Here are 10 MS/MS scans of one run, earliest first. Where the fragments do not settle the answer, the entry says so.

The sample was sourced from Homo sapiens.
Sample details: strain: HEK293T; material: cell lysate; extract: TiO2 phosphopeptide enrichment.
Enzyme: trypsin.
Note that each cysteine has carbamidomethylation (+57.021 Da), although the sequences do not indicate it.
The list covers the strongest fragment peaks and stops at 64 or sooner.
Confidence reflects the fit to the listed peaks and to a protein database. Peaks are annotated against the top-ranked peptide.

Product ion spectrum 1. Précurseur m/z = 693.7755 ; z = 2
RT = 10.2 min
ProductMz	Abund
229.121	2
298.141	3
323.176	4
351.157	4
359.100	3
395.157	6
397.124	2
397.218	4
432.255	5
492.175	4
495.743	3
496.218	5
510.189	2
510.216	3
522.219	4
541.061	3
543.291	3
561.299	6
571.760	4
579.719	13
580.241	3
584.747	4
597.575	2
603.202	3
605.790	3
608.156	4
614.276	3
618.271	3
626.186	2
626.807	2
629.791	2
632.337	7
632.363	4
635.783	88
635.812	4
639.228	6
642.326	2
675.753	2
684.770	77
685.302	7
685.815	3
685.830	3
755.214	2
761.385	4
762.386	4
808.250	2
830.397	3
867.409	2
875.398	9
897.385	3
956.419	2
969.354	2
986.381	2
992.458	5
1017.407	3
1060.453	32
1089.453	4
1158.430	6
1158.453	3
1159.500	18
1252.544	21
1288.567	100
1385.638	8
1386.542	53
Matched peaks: no ion series assigned
Putative peptide: no confident match
Observed mass: 1385.536 Da

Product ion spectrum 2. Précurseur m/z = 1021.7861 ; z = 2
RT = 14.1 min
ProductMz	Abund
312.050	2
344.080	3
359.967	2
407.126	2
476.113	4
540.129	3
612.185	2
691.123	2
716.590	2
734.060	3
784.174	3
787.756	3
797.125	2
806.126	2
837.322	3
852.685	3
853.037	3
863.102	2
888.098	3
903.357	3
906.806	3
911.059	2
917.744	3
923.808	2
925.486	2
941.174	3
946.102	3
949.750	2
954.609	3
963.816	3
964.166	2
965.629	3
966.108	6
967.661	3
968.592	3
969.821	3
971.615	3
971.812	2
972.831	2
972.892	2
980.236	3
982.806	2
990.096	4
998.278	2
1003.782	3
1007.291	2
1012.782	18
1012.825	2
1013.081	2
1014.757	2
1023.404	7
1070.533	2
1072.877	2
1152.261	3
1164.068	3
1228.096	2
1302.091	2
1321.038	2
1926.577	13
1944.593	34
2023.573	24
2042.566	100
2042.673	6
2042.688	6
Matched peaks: no ion series assigned
Putative peptide: unidentified
Observed mass: 2041.558 Da

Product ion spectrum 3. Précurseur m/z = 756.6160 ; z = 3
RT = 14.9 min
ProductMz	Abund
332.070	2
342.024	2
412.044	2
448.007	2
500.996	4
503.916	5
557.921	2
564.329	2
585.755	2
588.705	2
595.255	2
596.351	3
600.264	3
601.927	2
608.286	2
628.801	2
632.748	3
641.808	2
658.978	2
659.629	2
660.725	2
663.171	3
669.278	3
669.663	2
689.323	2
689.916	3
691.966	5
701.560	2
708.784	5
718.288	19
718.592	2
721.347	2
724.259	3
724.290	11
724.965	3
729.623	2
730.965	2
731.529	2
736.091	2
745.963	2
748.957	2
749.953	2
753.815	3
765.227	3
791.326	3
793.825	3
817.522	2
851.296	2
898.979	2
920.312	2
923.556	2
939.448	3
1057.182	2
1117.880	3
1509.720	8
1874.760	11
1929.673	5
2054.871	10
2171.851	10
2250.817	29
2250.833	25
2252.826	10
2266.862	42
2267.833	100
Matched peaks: no ion series assigned
Putative peptide: none found
Observed mass: 2266.826 Da

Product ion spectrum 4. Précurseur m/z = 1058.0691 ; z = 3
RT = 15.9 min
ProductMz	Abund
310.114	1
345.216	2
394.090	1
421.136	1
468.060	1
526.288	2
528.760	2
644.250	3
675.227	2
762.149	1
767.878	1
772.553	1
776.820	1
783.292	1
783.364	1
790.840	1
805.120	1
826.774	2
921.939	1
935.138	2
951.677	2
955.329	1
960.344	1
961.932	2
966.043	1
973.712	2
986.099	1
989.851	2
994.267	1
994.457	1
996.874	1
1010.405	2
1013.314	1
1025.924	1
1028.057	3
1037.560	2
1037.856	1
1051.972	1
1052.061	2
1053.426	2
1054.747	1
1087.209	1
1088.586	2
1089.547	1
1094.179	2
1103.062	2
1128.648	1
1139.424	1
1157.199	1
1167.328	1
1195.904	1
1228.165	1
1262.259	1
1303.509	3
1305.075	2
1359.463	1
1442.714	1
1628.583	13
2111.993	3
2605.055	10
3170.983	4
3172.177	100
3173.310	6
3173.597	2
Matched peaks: no ion series assigned
Putative peptide: no confident match
Observed mass: 3171.185 Da

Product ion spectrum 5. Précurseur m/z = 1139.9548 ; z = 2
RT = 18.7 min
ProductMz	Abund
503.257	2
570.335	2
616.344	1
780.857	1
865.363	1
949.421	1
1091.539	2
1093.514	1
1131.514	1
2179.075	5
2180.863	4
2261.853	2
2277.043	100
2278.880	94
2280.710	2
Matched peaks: no ion series assigned
Putative peptide: no peptide assigned
Observed mass: 2277.895 Da

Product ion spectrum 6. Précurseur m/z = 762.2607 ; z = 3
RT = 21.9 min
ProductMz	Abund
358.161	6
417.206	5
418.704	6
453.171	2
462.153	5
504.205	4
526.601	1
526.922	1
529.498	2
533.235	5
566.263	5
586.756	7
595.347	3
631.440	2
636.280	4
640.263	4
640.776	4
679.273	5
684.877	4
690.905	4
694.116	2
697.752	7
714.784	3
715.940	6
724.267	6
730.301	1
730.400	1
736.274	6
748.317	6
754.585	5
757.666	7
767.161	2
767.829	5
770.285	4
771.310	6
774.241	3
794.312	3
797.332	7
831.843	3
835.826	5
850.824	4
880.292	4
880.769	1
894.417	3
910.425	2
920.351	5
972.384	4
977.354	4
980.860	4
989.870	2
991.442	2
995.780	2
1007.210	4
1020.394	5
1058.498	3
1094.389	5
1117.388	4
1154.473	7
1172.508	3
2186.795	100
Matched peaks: no ion series assigned
Putative peptide: unknown
Observed mass: 2283.760 Da

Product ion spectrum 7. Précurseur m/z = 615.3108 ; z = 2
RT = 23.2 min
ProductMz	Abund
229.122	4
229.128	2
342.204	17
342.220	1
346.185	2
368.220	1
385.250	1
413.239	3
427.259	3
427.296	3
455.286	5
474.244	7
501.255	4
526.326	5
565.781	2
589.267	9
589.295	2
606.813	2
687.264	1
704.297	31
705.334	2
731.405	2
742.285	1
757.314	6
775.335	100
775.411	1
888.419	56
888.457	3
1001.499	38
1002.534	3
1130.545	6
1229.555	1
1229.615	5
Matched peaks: no ion series assigned
Putative peptide: none found
Observed mass: 1228.607 Da

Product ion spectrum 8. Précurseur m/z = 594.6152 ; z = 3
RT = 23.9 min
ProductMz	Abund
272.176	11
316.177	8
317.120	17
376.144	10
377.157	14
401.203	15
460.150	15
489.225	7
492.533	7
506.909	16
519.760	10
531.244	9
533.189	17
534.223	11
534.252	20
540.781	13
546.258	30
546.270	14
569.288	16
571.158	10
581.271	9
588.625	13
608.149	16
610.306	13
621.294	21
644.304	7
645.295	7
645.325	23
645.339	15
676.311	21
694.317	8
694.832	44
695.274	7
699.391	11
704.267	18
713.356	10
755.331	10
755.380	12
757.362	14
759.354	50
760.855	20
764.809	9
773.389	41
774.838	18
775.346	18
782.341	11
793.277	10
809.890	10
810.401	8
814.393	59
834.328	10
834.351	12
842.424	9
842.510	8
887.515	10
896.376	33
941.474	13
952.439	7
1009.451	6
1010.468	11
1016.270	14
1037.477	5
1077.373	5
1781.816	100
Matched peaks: 644.304: y6, 941.474: y9, 621.294: y11++, 694.832: y12++, 759.354: y13++, 809.890: y14++, 1037.477: b8, 774.838: b13++, 489.225: y5-H2O, 531.244: y10-NH3++, 376.144: b3-H2O, 1781.816: p, 775.346: b13++ isotope
Putative peptide: YTEFYHVPTHSDASK 90%
Mods: none
Theoretical neutral mass: 1780.8057 Da
Intensity explained: 30%
Bond coverage: 8 of 14
Organism: Homo sapiens
Observed mass: 1780.824 Da
Order taken from the database: Y5-H6, V7-P8, H10-A13, S14-K15

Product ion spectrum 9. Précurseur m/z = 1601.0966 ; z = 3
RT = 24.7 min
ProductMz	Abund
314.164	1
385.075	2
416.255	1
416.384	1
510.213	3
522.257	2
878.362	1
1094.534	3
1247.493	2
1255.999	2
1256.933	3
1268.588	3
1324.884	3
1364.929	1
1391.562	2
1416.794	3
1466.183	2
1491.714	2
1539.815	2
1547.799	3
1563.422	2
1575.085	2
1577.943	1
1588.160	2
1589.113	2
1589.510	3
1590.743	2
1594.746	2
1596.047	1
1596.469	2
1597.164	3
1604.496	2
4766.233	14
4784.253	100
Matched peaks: no ion series assigned
Putative peptide: unidentified
Observed mass: 4800.268 Da

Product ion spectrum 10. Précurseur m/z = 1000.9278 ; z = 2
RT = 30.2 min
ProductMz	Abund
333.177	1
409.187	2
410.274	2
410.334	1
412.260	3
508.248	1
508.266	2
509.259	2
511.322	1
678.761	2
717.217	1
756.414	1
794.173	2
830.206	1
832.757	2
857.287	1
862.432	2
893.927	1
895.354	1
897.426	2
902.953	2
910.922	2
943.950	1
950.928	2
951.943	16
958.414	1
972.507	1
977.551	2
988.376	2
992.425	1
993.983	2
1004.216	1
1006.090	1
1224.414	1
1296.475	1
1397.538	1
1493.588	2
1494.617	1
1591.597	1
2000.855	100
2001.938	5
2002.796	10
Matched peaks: no ion series assigned
Putative peptide: none found
Observed mass: 1999.841 Da